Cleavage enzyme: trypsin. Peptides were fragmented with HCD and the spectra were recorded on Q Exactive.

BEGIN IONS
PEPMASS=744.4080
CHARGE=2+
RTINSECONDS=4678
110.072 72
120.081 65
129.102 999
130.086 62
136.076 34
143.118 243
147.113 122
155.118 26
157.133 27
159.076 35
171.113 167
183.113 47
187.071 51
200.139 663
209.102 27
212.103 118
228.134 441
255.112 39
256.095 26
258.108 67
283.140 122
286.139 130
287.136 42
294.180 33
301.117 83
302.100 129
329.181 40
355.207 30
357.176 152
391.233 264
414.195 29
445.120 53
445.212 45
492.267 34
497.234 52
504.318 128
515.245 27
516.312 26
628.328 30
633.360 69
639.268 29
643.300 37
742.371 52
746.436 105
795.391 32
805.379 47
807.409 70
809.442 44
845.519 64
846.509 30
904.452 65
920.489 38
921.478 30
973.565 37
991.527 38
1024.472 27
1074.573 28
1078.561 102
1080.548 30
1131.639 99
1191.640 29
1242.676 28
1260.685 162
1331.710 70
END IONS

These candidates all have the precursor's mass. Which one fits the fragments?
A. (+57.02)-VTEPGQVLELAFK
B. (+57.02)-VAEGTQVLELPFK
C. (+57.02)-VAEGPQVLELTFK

Candidate B. Count of matched b and y ions: 3 for A, 17 for B and 8 for C.

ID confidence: high
Peak annotations: a1 at 129.10, a2 at 200.14, b2 at 228.13, y3 at 391.23, y11 at 1260.69, b3 at 357.18, y4 at 504.32, y1 at 147.11, y6 at 746.44, y10 at 1131.64, y12 at 1331.71, y5 at 633.36, int(AEG) at 258.11, immonium F at 120.08, y7 at 845.52, y1-NH3 at 130.09, b7 at 742.37, b5-H2O at 497.23, int(EG) at 187.07, int(GTQ) at 287.14, a3 at 329.18, b6 at 643.30, y8 at 973.57, int(GT) at 159.08, y2 at 294.18, b10-NH3 at 1080.55, b4 at 414.20, y11-H2O at 1242.68, b5 at 515.25